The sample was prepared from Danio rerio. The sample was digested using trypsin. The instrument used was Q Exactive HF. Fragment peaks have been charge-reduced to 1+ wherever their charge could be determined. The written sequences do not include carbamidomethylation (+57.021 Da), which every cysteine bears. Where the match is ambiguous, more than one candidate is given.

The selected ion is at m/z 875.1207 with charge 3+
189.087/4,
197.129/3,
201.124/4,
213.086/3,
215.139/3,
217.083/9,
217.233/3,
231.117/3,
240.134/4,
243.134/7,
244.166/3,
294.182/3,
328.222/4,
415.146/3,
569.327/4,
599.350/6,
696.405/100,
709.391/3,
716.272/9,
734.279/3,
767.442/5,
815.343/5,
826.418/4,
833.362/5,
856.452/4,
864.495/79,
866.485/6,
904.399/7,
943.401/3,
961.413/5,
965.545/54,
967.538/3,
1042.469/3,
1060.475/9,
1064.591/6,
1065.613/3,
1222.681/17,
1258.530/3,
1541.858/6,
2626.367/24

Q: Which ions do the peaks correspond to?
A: 599.350 = y5 | 696.405 = y6 | 767.442 = y7 | 864.495 = y8 | 965.545 = y9 | 1064.591 = y10 | 1222.681 = y12 | 217.083 = b2 | 734.279 = b7 | 833.362 = b8 | 904.399 = b9 | 961.413 = b10 | 1060.475 = b11 | 415.146 = b4-H2O | 716.272 = b7-H2O | 815.343 = b8-H2O | 943.401 = b10-H2O | 1042.469 = b11-H2O | 189.087 = a2 | 197.129 = int(PV) | 201.124 = int(TV) | 215.139 = int(LE-CO) | 243.134 = int(LE) | 294.182 = int(PPV)

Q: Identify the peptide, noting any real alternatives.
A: {"SESETEAVAGVLEVGTVTPAPPVQQK": "99%"}